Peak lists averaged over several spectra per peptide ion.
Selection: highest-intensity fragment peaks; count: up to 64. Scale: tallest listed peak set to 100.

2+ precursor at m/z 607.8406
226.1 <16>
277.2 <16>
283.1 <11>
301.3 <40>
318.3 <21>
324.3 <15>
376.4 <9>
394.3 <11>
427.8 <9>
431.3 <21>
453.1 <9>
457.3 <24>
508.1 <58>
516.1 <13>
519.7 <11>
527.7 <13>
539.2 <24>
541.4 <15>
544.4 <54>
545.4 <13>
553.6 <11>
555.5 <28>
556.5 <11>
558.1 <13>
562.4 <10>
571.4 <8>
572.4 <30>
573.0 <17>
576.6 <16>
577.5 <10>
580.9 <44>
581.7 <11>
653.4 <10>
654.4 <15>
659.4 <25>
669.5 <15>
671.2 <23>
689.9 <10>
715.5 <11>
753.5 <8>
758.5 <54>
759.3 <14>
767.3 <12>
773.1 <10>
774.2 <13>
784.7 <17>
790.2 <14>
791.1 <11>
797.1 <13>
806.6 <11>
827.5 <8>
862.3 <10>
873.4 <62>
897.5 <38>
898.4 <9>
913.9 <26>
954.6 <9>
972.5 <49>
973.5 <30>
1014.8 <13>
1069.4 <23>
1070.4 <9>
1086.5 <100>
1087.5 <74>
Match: KNVDVDIIGNK (confidence 99%)
Modifications: none
Formula: C52H91N15O18
Calculated monoisotopic mass: 1213.6667 Da
Matched intensity: 49%
Bonds covered: 9 of 10
Protein: Ribosome production factor 2 homolog (SPAC926.08c, Q9UUG1)
Position in protein: 258-268
Residues the ladder does not order: N10-K11
Fragment annotation: 226.1: b2-NH3 | 318.3: y3 | 324.3: b3-H2O | 431.3: y4 | 457.3: b4 | 544.4: y5 | 545.4: y5 iso1 | 653.4: b6-H2O | 654.4: b6-NH3 | 659.4: y6 | 671.2: b6 | 758.5: y7 | 873.4: y8 | 897.5: b8 | 898.4: b8 iso1 | 954.6: b9 | 972.5: y9 | 973.5: y9 iso1 | 1086.5: y10 | 1087.5: y10 iso1

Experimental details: The sample was obtained from Schizosaccharomyces pombe. Which fragmentation method? CID. Fragment tolerance: 0.5 m/z.